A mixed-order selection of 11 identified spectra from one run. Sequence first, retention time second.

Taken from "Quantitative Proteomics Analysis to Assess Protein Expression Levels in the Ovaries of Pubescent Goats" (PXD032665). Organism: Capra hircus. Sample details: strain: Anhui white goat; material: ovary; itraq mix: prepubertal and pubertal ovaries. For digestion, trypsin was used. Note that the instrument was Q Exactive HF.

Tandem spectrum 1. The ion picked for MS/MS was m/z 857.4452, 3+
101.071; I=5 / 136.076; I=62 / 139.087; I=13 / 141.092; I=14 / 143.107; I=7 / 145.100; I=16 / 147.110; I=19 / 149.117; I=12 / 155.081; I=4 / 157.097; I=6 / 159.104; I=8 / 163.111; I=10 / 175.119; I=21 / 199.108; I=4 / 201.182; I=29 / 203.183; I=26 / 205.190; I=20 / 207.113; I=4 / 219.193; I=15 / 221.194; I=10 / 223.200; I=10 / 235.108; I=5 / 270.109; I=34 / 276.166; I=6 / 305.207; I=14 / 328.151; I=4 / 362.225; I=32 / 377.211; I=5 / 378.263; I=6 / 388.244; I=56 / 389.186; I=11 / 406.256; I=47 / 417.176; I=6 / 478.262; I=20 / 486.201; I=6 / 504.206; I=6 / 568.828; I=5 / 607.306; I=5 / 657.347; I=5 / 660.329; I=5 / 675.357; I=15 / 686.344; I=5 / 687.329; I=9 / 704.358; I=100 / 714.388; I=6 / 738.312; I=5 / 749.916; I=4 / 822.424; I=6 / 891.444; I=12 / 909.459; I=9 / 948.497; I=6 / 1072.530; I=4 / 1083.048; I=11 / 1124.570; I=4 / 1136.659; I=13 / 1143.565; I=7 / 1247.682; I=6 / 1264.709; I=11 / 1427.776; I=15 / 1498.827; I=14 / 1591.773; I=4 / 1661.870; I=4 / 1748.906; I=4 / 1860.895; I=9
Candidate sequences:
1. [iTRAQ8plex]-TPGDFSYAYQK[iTRAQ8plex]PETTTR, probability 0.99
Matched peaks: 704.358 y6, 136.076 immonium Y, 406.256 b1, 270.109 PGD internal, 175.119 y1, 478.262 y4, 675.357 b4, 1427.776 y9, 1498.827 y10, 1136.659 y7, 891.444 b6-H2O, 1083.048 y16^2+, 1264.709 y8, 909.459 b6, 687.329 y6-NH3, 1143.565 b8, 504.206 PGDFS internal, 948.497 y13^2+, 417.176 PGDF internal, 714.388 y9^2+, 276.166 y2, 1247.682 y8-NH3, 378.263 a1, 822.424 b5, 377.211 y3, 657.347 b4-H2O, 568.828 y7^2+, 686.344 y6-H2O, 235.108 FS internal, 101.071 immonium Q, 607.306 y5, 1661.870 y11, 1748.906 y12, 328.151 PET internal, 155.081 PG internal, 1072.530 b7, 749.916 y10^2+, 207.113 FS-CO internal
tR = 35.0 min

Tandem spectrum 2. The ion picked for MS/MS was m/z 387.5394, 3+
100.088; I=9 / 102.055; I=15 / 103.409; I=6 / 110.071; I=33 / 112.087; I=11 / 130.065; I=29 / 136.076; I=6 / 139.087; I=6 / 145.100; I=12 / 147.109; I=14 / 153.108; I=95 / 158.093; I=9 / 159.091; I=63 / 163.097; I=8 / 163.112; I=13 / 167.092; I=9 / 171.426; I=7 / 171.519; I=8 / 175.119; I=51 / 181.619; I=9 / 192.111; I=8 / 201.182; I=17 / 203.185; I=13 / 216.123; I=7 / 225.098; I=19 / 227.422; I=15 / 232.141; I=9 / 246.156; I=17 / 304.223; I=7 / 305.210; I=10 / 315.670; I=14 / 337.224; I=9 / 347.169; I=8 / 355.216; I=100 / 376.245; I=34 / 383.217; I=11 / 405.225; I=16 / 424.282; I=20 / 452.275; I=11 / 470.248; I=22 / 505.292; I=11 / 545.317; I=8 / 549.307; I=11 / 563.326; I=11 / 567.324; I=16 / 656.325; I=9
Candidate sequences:
1. [iTRAQ8plex]-AEWSHAR, probability 0.99
Matched peaks: 159.091 immonium W, 175.119 y1, 376.245 b1, 110.071 immonium H, 470.248 y4, 246.156 y2, 102.055 immonium E, 505.292 b2, 383.217 y3, 112.087 immonium R-NH3, 305.210 tag ion, 656.325 y5, 158.093 y1-NH3, 192.111 y3^2+
tR = 21.1 min

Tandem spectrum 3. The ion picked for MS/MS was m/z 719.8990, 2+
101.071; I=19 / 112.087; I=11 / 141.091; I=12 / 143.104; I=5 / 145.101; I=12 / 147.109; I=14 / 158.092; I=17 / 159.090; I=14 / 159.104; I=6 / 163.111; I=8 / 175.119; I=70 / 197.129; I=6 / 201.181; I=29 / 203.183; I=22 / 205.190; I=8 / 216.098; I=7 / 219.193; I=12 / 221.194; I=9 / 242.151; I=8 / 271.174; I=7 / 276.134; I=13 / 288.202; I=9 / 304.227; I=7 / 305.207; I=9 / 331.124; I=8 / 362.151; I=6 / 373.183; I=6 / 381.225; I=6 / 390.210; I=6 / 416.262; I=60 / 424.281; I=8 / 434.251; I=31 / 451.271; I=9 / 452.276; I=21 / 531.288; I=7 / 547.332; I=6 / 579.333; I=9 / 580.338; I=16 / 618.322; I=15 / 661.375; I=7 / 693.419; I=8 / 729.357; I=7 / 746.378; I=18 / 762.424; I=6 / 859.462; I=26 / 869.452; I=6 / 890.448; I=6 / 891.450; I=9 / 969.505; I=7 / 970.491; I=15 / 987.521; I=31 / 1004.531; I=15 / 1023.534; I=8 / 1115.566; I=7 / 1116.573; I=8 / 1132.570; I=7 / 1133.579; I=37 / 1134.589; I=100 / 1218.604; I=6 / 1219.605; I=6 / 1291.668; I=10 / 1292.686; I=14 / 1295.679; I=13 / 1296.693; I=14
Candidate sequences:
1. [iTRAQ8plex]-FQLQSDQLR, probability 0.99
Matched peaks: 175.119 y1, 416.262 y3, 1133.579 b7-H2O, 987.521 y8, 859.462 y7, 452.276 b1, 101.071 immonium Q, 746.378 y6, 158.092 y1-NH3, 580.338 b2, 618.322 y5, 970.491 y8-NH3, 112.087 immonium R-NH3, 288.202 y2, 424.281 a1, 693.419 b3, 242.151 QL internal, 331.124 QSD internal, 1023.534 b6, 216.098 QS internal, 271.174 y2-NH3, 729.357 y6-NH3, 969.505 y8-H2O, 531.288 y4
tR = 38.1 min

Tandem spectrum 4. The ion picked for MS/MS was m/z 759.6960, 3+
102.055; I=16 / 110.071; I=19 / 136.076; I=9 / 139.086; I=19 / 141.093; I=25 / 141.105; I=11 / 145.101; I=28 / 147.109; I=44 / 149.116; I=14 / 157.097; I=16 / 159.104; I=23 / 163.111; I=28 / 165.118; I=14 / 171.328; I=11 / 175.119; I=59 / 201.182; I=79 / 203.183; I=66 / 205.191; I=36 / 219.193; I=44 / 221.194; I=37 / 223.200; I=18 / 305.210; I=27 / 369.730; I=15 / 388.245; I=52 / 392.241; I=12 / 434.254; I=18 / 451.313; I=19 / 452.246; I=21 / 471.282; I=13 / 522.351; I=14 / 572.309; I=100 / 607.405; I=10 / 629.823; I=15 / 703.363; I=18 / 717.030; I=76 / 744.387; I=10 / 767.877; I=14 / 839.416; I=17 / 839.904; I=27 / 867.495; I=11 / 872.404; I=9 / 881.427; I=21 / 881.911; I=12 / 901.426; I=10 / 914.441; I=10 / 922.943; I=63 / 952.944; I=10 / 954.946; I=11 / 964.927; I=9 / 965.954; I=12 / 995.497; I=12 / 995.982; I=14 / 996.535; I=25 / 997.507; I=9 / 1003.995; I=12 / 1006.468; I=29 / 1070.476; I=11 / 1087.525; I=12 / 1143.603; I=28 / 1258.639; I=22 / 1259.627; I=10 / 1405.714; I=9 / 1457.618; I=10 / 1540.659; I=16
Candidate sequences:
1. [iTRAQ8plex]-M[Oxidation]M[Oxidation]GSEFDFEEMK[iTRAQ8plex]R, probability 0.99
Matched peaks: 572.309 y6^2+, 175.119 y1, 1143.603 y6, 839.904 y11^2+, 305.210 tag ion, 996.535 y5, 1258.639 y7, 452.246 b1, 434.254 y4^2+, 703.363 y8^2+, 102.055 immonium E, 369.730 y3^2+, 629.823 y7^2+, 767.877 y9^2+, 1070.476 b7-CH4SO, 867.495 y4, 1405.714 y8
tR = 37.7 min

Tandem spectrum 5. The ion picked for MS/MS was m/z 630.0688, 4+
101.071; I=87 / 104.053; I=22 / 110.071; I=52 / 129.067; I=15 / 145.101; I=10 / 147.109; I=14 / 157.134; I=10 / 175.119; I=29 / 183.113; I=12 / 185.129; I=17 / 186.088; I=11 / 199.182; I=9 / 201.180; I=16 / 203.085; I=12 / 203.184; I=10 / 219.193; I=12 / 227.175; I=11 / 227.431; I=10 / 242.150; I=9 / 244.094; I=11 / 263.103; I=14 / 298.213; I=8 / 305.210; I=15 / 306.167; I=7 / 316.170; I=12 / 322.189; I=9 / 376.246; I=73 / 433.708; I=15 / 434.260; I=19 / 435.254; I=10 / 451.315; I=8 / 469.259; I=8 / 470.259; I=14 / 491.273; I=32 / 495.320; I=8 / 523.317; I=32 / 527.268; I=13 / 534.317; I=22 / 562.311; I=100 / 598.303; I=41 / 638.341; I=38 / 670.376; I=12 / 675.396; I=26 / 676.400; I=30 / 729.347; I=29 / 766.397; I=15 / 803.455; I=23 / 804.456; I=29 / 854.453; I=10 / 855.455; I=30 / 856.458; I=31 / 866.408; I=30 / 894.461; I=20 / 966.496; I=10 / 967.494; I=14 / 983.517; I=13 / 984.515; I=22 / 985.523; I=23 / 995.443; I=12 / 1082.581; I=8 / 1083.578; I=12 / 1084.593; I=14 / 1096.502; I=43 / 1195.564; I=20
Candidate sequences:
1. [iTRAQ8plex]-AFDQQMALLVTEHMAGHGTR, probability 0.99
Matched peaks: 101.071 immonium Q, 376.246 b1, 110.071 immonium H, 1096.502 y10, 598.303 y6, 638.341 b3, 523.317 b2, 866.408 y8, 175.119 y1, 729.347 y7, 104.053 immonium M, 894.461 b5, 1195.564 y11, 433.708 y8^2+, 766.397 b4, 305.210 tag ion, 527.268 y5, 316.170 MAL internal, 995.443 y9, 298.213 ALL internal, 495.320 a2
Likely interfering peptide: [iTRAQ8plex]-EGAIQVQGQSLFFR (3+, m/z 628.68): 322.189 y2, 469.259 y3, 491.273 b2, 562.311 b3, 675.396 b4, 803.455 b5, 854.453 y7
tR = 48.4 min

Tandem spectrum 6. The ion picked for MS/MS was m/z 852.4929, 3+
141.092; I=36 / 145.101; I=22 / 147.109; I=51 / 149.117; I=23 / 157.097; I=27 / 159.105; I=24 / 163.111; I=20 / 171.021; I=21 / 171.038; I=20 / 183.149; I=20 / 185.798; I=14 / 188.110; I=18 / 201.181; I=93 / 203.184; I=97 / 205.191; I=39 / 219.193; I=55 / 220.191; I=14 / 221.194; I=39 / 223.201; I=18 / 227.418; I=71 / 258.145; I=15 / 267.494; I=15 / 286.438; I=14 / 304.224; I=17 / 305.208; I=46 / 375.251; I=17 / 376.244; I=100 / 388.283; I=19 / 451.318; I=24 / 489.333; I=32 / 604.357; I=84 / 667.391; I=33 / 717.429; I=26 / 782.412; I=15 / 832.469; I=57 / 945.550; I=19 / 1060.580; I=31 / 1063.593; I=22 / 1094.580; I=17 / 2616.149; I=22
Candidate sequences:
1. [iTRAQ8plex]-ALDIDLDK[iTRAQ8plex]PLADSEK[iTRAQ8plex], probability 0.99
Matched peaks: 376.244 b1, 604.357 b3, 832.469 b5, 667.391 y3, 489.333 b2, 1060.580 b7, 451.318 y1, 1063.593 y7, 945.550 b6, 782.412 y4
tR = 44.8 min

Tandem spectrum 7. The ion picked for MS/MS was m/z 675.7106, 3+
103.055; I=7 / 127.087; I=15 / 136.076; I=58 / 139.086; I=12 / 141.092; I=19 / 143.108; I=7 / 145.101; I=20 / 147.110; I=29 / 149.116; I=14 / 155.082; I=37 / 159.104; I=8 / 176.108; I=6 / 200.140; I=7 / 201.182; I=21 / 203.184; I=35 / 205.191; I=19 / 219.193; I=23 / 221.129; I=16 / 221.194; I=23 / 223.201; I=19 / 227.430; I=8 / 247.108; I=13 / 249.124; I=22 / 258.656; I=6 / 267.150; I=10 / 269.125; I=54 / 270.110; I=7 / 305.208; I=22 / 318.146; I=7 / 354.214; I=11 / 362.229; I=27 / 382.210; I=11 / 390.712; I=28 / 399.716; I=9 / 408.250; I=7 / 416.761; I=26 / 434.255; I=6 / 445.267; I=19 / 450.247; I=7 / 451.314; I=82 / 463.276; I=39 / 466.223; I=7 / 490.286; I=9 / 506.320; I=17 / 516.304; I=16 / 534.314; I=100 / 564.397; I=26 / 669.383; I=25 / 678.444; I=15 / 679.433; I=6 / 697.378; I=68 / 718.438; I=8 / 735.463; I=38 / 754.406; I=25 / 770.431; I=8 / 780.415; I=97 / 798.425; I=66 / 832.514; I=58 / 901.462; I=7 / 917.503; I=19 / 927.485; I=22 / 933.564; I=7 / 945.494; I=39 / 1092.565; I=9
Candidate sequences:
1. [iTRAQ8plex]-GTAYTFFTPGNLK[iTRAQ8plex], probability 0.99
Matched peaks: 534.314 b3, 780.415 b5-H2O, 451.314 y1, 697.378 b4, 798.425 b5, 832.514 y5, 136.076 immonium Y, 269.125 PGN internal, 463.276 b2, 945.494 b6, 735.463 y4, 155.082 PG internal, 362.229 b1, 416.761 y5^2+, 564.397 y2, 669.383 a4, 249.124 TF internal, 927.485 b6-H2O, 305.208 tag ion, 917.503 a6, 445.267 b2-H2O, 506.320 a3, 516.304 b3-H2O, 221.129 TF-CO internal, 127.087 PG-CO internal, 678.444 y3, 1092.565 b7, 770.431 a5, 718.438 y4-NH3, 933.564 y6, 408.250 y5-NH3^2+
tR = 48.9 min

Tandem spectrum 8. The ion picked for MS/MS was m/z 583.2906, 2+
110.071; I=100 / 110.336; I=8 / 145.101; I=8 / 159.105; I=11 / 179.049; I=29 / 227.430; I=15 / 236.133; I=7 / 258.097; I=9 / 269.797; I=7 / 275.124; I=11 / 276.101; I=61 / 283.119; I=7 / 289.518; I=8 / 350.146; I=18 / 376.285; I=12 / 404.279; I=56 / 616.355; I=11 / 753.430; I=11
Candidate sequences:
1. [iTRAQ8plex]-VPDHHPC[Carbamidomethyl], probability 0.98
Matched peaks: 110.071 immonium H, 276.101 y2, 404.279 b1, 179.049 y1, 350.146 PDH internal, 376.285 a1, 753.430 b4, 275.124 HH internal, 616.355 b3
tR = 19.1 min

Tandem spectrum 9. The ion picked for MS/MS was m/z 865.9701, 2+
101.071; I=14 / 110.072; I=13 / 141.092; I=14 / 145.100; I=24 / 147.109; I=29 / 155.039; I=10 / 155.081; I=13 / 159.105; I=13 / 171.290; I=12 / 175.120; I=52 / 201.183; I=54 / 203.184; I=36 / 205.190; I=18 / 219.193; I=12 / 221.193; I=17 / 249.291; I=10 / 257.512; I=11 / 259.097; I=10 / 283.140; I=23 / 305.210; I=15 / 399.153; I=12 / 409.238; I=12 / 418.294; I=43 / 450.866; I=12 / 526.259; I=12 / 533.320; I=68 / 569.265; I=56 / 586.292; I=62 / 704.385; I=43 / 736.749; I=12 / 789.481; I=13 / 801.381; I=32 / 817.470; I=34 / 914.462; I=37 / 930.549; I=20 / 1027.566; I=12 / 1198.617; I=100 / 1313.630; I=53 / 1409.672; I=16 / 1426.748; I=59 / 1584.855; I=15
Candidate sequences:
1. [iTRAQ8plex]-LDGNLLSQPGQER, probability 0.99
Matched peaks: 1198.617 y11, 533.320 b2, 586.292 y5, 569.265 y5-NH3, 1313.630 y12, 175.120 y1, 418.294 b1, 704.385 b4, 914.462 y8, 817.470 b5, 801.381 y7, 283.140 QPG internal, 930.549 b6, 305.210 tag ion, 101.071 immonium Q, 155.081 PG internal, 1027.566 y9
tR = 39.0 min

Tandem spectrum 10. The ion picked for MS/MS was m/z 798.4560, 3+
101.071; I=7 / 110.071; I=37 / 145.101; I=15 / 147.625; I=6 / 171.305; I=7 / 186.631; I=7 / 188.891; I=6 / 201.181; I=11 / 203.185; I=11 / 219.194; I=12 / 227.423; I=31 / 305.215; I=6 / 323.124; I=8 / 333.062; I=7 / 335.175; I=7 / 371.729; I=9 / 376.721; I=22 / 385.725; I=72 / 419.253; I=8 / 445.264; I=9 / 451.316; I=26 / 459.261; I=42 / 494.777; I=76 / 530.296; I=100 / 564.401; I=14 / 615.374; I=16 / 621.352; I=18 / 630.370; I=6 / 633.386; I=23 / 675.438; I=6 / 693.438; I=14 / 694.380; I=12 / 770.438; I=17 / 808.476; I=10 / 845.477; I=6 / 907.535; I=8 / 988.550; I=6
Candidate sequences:
1. [iTRAQ8plex]-NLTHFAALSQVVDELK[iTRAQ8plex], probability 0.99
Matched peaks: 530.296 b7^2+, 494.777 b6^2+, 385.725 b4^2+, 459.261 b5^2+, 110.071 immonium H, 451.316 y1, 633.386 b3, 376.721 b4-H2O^2+, 621.352 b9-H2O^2+, 770.438 b4, 615.374 b3-H2O, 564.401 y2, 693.438 y3, 694.380 b10^2+, 808.476 y4, 445.264 y5-H2O^2+, 907.535 y5, 419.253 b1, 101.071 immonium Q, 988.550 b6, 675.438 y3-H2O
tR = 55.2 min

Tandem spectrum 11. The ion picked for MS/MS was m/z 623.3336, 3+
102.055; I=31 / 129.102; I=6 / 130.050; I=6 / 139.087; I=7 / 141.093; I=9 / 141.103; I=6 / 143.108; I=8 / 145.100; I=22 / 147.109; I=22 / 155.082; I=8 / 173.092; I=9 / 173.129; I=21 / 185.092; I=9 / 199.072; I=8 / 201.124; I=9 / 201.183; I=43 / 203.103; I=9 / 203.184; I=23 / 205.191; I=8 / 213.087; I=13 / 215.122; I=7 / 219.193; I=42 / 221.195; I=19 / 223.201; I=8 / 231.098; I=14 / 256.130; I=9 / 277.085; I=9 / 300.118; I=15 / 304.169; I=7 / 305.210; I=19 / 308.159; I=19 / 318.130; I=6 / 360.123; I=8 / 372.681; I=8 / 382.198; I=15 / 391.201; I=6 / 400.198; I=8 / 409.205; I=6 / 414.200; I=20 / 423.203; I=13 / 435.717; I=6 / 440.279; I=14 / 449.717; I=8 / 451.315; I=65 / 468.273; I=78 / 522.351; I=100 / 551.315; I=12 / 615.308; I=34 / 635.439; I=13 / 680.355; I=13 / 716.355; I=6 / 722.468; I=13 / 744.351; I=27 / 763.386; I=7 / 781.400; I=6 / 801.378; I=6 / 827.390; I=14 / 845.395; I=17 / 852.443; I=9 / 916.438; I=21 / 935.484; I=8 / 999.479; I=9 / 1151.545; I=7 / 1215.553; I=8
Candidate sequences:
1. [iTRAQ8plex]-YM[Oxidation]ETATESLAK[iTRAQ8plex], probability 0.99
Matched peaks: 522.351 y2, 468.273 b1, 451.315 y1, 615.308 b2, 102.055 immonium E, 744.351 b3, 173.129 SL-CO internal, 916.438 b5, 305.210 tag ion, 845.395 b4, 300.118 TES-H2O internal, 231.098 ET internal, 827.390 b4-H2O, 440.279 a1, 680.355 b3-CH4SO, 635.439 y3, 213.087 ET-H2O internal, 722.468 y4, 551.315 b2-CH4SO, 999.479 b6-H2O, 203.103 ET-CO internal, 173.092 TA internal, 277.085 M[Oxidation]E internal, 201.124 SL internal, 1215.553 b8-H2O, 155.082 TA-H2O internal, 781.400 b4-CH4SO, 716.355 a3, 318.130 TES internal
tR = 33.0 min